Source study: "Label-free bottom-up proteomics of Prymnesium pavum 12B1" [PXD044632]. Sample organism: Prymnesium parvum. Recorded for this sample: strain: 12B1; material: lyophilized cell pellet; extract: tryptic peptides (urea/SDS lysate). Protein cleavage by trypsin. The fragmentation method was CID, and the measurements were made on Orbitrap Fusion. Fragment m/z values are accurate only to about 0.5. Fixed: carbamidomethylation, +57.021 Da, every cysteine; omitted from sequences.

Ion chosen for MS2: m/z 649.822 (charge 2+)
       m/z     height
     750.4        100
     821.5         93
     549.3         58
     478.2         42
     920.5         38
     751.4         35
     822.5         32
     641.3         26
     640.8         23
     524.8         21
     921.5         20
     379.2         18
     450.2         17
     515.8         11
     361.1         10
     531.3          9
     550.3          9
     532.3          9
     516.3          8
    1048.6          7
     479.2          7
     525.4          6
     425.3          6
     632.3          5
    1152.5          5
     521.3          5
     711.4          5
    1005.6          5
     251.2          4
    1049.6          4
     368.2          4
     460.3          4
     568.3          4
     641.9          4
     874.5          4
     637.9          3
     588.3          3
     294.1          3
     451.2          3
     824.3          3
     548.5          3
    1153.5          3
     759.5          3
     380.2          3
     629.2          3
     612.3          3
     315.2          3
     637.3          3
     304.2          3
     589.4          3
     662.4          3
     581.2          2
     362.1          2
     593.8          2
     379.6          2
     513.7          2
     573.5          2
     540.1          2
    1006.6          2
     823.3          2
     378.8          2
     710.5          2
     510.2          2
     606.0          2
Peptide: YSQVAPLDMFK
Reliability: 99%
Mods: none | Molecular formula: C60H91N13O17S | Theoretical neutral mass: 1297.6377 Da | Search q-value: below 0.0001 | Protein: fumarate hydratase (AB1Y20_002565, A0AB34J9P3) | Protein's organism: Prymnesium parvum | Precursor neutral mass: 1297.629 Da
Peak annotations: 251.2 b2; 294.1 y2; 361.1 b3-H2O; 379.2 b3; 425.3 y3; 450.2 a4; 460.3 b4-H2O; 478.2 b4; 479.2 b4 iso1; 515.8 y9-H2O++; 521.3 a5; 524.8 y9++; 531.3 b5-H2O; 549.3 b5; 550.3 b5 iso1; 568.3 y10++; 629.2 b6-NH3; 640.8 parent-H2O++; 750.4 y6; 751.4 y6 iso1; 759.5 b7; 821.5 y7; 822.5 y7 iso1; 874.5 b8; 920.5 y8; 921.5 y8 iso1; 1005.6 b9; 1006.6 b9 iso1; 1048.6 y9; 1049.6 y9 iso1; 1152.5 b10; 1153.5 b10 iso1